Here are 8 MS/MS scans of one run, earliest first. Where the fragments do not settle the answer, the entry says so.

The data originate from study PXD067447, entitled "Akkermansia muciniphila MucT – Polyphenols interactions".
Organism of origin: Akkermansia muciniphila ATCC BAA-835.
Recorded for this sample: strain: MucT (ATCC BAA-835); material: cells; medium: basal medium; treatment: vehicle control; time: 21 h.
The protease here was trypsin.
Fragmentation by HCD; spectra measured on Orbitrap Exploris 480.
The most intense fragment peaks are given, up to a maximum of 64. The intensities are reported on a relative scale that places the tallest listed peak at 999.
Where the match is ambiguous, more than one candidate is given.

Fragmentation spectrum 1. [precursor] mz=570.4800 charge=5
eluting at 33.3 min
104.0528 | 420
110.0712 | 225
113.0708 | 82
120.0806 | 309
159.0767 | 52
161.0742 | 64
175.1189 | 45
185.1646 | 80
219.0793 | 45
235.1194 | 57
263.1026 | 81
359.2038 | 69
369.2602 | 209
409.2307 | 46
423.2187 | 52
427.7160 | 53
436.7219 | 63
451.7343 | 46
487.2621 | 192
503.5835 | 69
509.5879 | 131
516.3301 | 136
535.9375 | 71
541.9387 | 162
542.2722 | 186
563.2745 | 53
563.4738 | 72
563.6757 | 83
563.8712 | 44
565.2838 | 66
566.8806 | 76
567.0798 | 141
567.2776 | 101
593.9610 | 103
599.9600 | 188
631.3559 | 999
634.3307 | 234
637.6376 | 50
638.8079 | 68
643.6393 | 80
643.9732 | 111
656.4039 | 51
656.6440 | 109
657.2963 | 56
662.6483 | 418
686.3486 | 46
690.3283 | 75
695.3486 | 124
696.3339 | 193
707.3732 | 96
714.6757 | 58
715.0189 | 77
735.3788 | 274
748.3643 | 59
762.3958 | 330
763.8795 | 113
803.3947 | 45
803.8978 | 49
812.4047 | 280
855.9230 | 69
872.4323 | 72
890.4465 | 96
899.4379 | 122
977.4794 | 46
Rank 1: RVLFDMTGMSSPHLEQFHTFGAPSR [99%]
Matched peaks: imm. M 104.0528 | imm. H 110.0712 | b2-NH3 2+ 120.0806 | int. TG 159.0767 | y1 175.1189 | int. MS 219.0793 | int. PH 235.1194 | int. FD 263.1026 | y3 359.2038 | b3 369.2602 | b7-H2O 2+ 423.2187 | y8-H2O 2+ 427.7160 | y8 2+ 436.7219 | b8-H2O 2+ 451.7343 | y5 487.2621 | y13 3+ 509.5879 | b4 516.3301 | y14 3+ 541.9387 | y14 3+ isotope 542.2722 | y10-H2O 2+ 565.2838 | precursor-H2O 5+ 566.8806 | precursor-H2O 5+ isotope 567.0798 | precursor-H2O 5+ 2nd isotope 567.2776 | y16 3+ 599.9600 | b5 631.3559 | y6 634.3307 | y11 2+ 638.8079 | y17 3+ 643.6393 | y17 3+ isotope 643.9732 | y18 3+ 662.6483 | y12-H2O 2+ 686.3486 | y12 2+ 695.3486 | y19 3+ 696.3339 | y7 735.3788 | b6 762.3958 | y13 2+ 763.8795 | y14-H2O 2+ 803.3947 | y14-NH3 2+ 803.8978 | y14 2+ 812.4047 | y15 2+ 855.9230 | y8 872.4323 | y16 2+ 899.4379

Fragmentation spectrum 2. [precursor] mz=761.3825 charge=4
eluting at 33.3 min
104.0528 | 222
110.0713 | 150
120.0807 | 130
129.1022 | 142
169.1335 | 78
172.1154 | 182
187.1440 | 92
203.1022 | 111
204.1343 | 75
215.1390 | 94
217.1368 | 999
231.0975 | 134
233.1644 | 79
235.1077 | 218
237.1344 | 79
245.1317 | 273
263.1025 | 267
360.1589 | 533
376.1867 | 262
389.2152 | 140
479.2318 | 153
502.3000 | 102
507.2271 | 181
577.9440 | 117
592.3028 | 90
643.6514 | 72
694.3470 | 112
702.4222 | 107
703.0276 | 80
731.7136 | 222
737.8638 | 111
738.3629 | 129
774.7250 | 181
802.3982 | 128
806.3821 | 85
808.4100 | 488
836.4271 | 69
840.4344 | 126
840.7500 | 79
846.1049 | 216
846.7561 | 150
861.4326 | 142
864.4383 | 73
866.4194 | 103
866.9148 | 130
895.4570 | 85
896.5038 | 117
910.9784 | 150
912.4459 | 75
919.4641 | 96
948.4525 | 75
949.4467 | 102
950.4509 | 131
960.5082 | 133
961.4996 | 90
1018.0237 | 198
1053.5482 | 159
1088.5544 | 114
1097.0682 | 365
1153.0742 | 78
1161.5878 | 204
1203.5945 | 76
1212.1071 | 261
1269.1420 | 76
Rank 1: MIDFLTESADVVARGQGGNNAGHTVIANGK [99%]
Matched peaks: imm. M 104.0528 | imm. H 110.0713 | imm. F 120.0807 | y1-H2O 129.1022 | int. LT-CO 187.1440 | int. TE-CO 203.1022 | y2 204.1343 | int. LT 215.1390 | a2 217.1368 | int. TE 231.0975 | int. DF-CO 235.1077 | b2 245.1317 | int. DF 263.1025 | b3 360.1589 | int. IDF 376.1867 | y4 389.2152 | a4 479.2318 | y5 502.3000 | b4 507.2271 | y7 702.4222 | y23 3+ 731.7136 | y24 3+ 774.7250 | y25 3+ 808.4100 | y26 3+ 846.1049 | y18 2+ 861.4326 | y9 896.5038 | y19 2+ 910.9784 | y20 2+ 960.5082 | y21 2+ 1018.0237 | y22 2+ 1053.5482 | y23-NH3 2+ 1088.5544 | y23 2+ 1097.0682 | y24-NH3 2+ 1153.0742 | y24 2+ 1161.5878 | y25-NH3 2+ 1203.5945 | y25 2+ 1212.1071

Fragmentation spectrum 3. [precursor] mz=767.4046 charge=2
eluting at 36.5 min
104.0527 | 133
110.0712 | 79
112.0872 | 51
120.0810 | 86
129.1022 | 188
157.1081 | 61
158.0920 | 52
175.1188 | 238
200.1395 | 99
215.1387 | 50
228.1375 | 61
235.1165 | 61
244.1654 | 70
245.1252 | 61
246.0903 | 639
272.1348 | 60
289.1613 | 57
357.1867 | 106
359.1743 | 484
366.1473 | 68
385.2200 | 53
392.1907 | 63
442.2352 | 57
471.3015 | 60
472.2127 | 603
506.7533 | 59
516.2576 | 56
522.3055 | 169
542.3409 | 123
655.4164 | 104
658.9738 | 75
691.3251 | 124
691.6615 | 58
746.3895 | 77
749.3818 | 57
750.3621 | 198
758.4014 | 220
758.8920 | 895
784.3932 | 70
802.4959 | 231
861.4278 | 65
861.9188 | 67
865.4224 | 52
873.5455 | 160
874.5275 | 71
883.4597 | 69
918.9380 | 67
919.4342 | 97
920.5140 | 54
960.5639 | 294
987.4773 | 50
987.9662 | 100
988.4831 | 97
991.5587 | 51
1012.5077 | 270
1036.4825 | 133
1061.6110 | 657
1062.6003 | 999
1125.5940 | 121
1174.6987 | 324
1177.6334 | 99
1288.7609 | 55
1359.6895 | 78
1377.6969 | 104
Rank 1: RAEDAAGLVELFSR [99%]
Matched peaks: imm. R-NH3 112.0872 | imm. F 120.0810 | y1-H2O 157.1081 | y1-NH3 158.0920 | y1 175.1188 | y2-NH3 245.1252 | b3 357.1867 | y3-NH3 392.1907 | b9 2+ 442.2352 | b4 472.2127 | b10 2+ 506.7533 | y4 522.3055 | precursor-H2O 2+ 758.4014 | precursor-NH3 2+ 758.8920 | b8 784.3932 | b9 883.4597 | y8 920.5140 | y9 991.5587 | b10 1012.5077 | y10 1062.6003 | b11 1125.5940 | y11 1177.6334 | b13 1359.6895 | y13 1377.6969
Further peaks fit a co-eluting peptide: MNIITSAFLAARPK (2+), giving y2 244.1654 | b2 246.0903 | b3 359.1743 | y4 471.3015 | y5 542.3409 | y7 802.4959 | y9 960.5639 | y10 1061.6110 | y11 1174.6987

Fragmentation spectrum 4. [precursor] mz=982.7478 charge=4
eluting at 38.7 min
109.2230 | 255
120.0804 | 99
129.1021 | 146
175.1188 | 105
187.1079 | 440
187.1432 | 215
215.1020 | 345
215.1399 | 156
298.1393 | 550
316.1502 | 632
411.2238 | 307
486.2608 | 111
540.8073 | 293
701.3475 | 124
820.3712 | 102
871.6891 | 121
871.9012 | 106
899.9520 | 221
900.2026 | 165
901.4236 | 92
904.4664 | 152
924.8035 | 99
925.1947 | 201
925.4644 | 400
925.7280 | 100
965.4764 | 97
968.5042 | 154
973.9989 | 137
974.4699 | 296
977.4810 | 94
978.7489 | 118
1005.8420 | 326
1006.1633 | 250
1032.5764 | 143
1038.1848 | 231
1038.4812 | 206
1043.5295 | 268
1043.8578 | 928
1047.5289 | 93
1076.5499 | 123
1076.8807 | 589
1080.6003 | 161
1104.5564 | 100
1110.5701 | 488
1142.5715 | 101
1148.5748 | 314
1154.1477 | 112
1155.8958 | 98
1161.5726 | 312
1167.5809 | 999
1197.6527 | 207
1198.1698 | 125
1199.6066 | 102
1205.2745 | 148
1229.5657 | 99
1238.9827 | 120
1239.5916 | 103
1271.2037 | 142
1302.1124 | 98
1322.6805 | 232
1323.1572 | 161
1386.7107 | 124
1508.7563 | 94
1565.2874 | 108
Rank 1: DVTLGNTVNNEQCFSSGVKEGEVVIIDGMHKVRPGAK [60%]
Matched peaks: imm. F 120.0804 | y1-H2O 129.1021 | a2 187.1079 | b2 215.1020 | b3-H2O 298.1393 | b3 316.1502 | b4-H2O 411.2238 | b5 486.2608 | y10 2+ 540.8073 | b7 701.3475 | y29 3+ 1043.5295 | y29 3+ isotope 1043.8578 | y30 3+ 1076.5499 | y10 1080.6003 | b25-NH3 2+ 1302.1124

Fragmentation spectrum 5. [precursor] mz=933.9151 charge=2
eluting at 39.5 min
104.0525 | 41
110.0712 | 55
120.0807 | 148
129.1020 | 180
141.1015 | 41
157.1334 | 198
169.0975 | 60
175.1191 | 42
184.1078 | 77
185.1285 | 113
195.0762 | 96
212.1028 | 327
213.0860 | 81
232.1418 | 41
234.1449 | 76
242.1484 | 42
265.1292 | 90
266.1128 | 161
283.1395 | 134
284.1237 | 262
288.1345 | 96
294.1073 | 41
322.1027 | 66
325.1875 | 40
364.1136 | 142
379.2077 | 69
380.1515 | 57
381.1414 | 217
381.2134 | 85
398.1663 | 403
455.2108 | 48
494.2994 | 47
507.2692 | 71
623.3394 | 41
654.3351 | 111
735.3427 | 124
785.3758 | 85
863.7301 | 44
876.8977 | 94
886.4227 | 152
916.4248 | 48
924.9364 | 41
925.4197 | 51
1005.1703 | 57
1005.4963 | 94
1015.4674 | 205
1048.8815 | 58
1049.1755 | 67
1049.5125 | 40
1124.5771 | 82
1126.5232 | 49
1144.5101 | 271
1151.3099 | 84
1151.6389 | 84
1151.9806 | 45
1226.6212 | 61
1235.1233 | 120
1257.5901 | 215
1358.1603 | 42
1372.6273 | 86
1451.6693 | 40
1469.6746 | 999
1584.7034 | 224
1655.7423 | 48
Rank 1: NPADPDLEETMFQFGR [90%]
Matched peaks: imm. M 104.0525 | imm. F 120.0807 | int. PA-CO 141.1015 | int. PA 169.0975 | y1 175.1191 | a2 184.1078 | b2-NH3 195.0762 | b2 212.1028 | int. DP 213.0860 | y2 232.1418 | b3-H2O 265.1292 | b3-NH3 266.1128 | b3 283.1395 | int. PAD 284.1237 | y3 379.2077 | b4-H2O 380.1515 | b4-NH3 381.1414 | b4 398.1663 | int. PDLE 455.2108 | y4 507.2692 | y5 654.3351 | y12 2+ 735.3427 | y6 785.3758 | y15 2+ 876.8977 | y7 886.4227 | precursor-NH3 2+ 925.4197 | y8 1015.4674 | y9 1144.5101 | y10 1257.5901 | y11 1372.6273 | y12-H2O 1451.6693 | y12 1469.6746 | y13 1584.7034 | y14 1655.7423
Further peaks fit a co-eluting peptide: ALGTFVMGAGLMDPNKMNSSSSLNGKSTAEIEIFSK (4+), giving b2 185.1285 | y2 234.1449 | b3 242.1484 | y3 381.2134 | y4 494.2994 | y5 623.3394 | y10 1124.5771

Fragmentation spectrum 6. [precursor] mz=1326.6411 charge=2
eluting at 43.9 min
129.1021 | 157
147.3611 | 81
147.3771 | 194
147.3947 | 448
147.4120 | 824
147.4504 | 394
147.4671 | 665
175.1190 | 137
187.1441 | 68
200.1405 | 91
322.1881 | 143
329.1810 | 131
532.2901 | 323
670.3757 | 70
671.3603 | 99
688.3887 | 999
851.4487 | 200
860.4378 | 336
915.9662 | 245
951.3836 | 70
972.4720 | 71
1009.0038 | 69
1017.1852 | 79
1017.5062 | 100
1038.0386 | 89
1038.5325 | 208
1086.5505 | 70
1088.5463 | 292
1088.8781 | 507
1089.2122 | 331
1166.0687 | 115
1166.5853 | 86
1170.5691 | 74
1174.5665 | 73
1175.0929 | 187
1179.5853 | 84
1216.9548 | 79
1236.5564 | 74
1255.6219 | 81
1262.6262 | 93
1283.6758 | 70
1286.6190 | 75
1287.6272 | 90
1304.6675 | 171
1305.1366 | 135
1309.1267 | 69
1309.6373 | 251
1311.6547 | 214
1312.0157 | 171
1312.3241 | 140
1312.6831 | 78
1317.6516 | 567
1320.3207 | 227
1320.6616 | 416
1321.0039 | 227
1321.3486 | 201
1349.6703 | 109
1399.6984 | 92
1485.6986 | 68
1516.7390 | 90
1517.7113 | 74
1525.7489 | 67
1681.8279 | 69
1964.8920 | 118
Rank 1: GAGAYICGEETALLNSLEGDRPYPR [90%]
Matched peaks: y1 175.1190 | y4 532.2901 | y5-NH3 671.3603 | y5 688.3887 | y15 2+ 851.4487 | y7 860.4378 | y16 2+ 915.9662 | b10 951.3836 | y18 2+ 1009.0038 | b13 1236.5564 | y11-NH3 1286.6190 | y11-NH3 isotope 1287.6272 | y12-NH3 1399.6984 | b20 1964.8920

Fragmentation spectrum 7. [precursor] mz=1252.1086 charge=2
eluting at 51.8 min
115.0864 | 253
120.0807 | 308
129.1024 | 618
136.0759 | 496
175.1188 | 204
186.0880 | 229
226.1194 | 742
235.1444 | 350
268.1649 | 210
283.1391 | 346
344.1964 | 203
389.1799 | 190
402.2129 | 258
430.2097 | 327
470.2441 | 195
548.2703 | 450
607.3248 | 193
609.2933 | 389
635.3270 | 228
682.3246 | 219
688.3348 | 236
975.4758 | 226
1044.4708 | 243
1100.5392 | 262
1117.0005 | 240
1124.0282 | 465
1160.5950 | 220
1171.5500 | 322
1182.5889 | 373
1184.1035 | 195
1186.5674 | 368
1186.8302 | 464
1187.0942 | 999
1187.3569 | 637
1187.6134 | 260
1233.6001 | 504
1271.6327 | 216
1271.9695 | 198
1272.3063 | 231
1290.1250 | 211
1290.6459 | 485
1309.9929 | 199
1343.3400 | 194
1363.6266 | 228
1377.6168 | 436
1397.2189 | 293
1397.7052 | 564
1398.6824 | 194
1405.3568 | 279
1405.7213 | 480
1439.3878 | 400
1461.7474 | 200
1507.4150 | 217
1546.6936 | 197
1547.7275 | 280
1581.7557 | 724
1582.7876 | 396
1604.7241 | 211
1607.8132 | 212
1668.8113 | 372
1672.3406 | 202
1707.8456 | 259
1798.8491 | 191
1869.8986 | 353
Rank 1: FSGPFVAESPVDVAYNFQMELR [90%]
Matched peaks: imm. F 120.0807 | imm. Y 136.0759 | y1 175.1188 | b4 389.1799 | a6 607.3248 | b6 635.3270 | b7-H2O 688.3348 | y17-H2O 2+ 975.4758 | y8 1100.5392 | y9 1171.5500 | b12 1233.6001 | y13 1581.7557 | y14 1668.8113

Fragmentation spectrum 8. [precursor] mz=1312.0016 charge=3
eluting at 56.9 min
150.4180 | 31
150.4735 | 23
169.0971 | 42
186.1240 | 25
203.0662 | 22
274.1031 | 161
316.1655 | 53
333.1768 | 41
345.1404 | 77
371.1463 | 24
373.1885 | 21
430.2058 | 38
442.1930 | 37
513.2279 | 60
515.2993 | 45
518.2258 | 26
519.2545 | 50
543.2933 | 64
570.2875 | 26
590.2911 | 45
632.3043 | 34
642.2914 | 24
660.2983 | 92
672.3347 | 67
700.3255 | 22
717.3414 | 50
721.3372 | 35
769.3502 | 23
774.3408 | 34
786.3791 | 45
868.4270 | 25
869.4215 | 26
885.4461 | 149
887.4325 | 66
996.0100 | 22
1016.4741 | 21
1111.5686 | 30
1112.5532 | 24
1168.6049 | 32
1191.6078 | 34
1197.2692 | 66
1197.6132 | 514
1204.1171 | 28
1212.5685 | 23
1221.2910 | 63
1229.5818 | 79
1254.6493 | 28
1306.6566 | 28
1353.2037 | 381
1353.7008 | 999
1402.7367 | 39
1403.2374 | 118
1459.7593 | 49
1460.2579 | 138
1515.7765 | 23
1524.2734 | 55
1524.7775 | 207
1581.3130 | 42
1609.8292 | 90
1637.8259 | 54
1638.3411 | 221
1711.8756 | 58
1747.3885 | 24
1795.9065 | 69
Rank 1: SDAAPAFGGIENVPTTAITMGVATIMGAREVALMAWGEK [90%]
Matched peaks: b2 203.0662 | b3 274.1031 | int. PAF 316.1655 | y3 333.1768 | b4 345.1404 | int. PAFG 373.1885 | int. PAFGG 430.2058 | b5 442.1930 | b6 513.2279 | y4 519.2545 | int. PAFGGI 543.2933 | y5 590.2911 | a7 632.3043 | b7-H2O 642.2914 | b7 660.2983 | y12-NH3 2+ 672.3347 | y6 721.3372 | b9 774.3408 | b10-H2O 869.4215 | b10 887.4325 | b11 1016.4741 | y21 2+ 1111.5686 | b13-NH3 1212.5685 | b13 1229.5818 | y26 2+ 1353.2037 | y26 2+ isotope 1353.7008 | y27 2+ 1402.7367 | y27 2+ isotope 1403.2374 | y28 2+ 1459.7593 | y28 2+ isotope 1460.2579 | y29-NH3 2+ 1515.7765 | y29 2+ 1524.2734 | y32 2+ 1637.8259 | b19-H2O 1795.9065